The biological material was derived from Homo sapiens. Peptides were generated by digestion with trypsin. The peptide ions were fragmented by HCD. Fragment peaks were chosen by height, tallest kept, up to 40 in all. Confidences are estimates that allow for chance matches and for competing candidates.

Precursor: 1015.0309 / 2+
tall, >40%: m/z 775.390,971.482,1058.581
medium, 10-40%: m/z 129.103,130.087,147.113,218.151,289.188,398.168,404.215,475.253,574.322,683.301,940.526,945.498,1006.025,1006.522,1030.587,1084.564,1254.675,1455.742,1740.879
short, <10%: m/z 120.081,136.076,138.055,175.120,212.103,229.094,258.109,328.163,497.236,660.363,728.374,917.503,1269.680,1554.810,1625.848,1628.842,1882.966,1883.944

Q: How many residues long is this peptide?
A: Peptide length = 19 residues.

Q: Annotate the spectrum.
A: {"147.113": "y(1)+ +K", "218.151": "y(2)+ +A", "289.188": "y(3)+ +A", "404.215": "y(4)+ +D", "475.253": "y(5)+ +A", "574.322": "y(6)+ +V", "971.482": "y(10)+", "1084.564": "y(11)+ +L", "1254.675": "y(13)+ +GI", "660.363": "b(5)+", "775.390": "b(6)+ +D", "945.498": "b(8)+ +GI", "1058.581": "b(9)+ +L", "1269.680": "b(11)+ +PN", "1455.742": "b(13)+ +GE", "728.374": "b(13)++", "1554.810": "b(14)+ +V", "1625.848": "b(15)+ +A", "1740.879": "b(16)+ +D", "1882.966": "b(18)+ +AA", "129.103": "y(1)-H2O+", "130.087": "y(1)-NH3+", "917.503": "a(8)+", "1030.587": "a(9)+", "1006.025": "precursor-H2O++", "1006.522": "precursor-NH3++", "212.103": "int(PN)", "258.109": "int(ADA)", "398.168": "int(PNGE)", "497.236": "int(PNGEV)", "120.081": "imm. F"}

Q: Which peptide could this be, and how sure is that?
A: RVWFADGILPNGEVADAAK
Match probability: 99%

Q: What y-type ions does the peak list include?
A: y1, y2, y3, y4, y5, y6, y10, y11 and y13.

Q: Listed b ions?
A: b5, b6, b8, b9, b11, b13, b14, b15, b16 and b18.

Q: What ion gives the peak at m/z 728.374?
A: m/z 728.374 is labelled b(13)++, which refers to the first 13 residues (RVWFADGILPNGE), charge 2+.

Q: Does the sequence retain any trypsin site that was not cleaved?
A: After R1; 1 in total.